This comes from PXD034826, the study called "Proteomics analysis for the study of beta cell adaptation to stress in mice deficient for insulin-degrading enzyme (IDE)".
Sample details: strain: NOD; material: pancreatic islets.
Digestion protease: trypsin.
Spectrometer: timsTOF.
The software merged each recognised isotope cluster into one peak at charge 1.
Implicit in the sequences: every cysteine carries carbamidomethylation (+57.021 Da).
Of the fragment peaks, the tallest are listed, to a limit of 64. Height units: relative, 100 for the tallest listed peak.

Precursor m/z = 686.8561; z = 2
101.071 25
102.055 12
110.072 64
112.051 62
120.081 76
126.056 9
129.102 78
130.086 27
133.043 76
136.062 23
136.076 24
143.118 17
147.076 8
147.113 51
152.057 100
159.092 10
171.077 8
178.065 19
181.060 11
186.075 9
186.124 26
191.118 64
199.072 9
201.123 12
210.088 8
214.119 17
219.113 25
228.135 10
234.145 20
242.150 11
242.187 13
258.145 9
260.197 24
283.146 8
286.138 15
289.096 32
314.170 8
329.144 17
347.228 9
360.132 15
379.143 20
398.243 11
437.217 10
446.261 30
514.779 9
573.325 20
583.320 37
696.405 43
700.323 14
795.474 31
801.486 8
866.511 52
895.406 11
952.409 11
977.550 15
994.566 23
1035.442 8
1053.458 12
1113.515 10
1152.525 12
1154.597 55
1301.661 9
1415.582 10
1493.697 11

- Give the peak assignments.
  y1 +K	147.113
y2 +I	260.197
y4 +GE	446.261
y5 +H	583.320
y6 +L	696.405
y7 +V	795.474
y7^2	398.243
y8 +A	866.511
y9 +Q	994.566
y10 +C	1154.597
y11 +F	1301.661
b2 +AF	219.113
b3 +C	379.143
b10	1113.515
y1-H2O	129.102
y1-NH3	130.086
y2-H2O	242.187
y9-NH3	977.550
a2	191.118
internal CQ	289.096
internal CQA	360.132
internal LHGE	437.217
Imm-Q	101.071
Imm-E	102.055
Imm-H	110.072
Imm-F	120.081
Imm-C(cam)	133.043

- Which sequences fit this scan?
  AFCQAVLHGEIK - 99%

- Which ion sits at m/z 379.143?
  The peak at m/z 379.143 is the ion b3, which here means the first 3 residues (AFC), charge 1+.

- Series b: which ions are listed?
  b2, b3 and b10.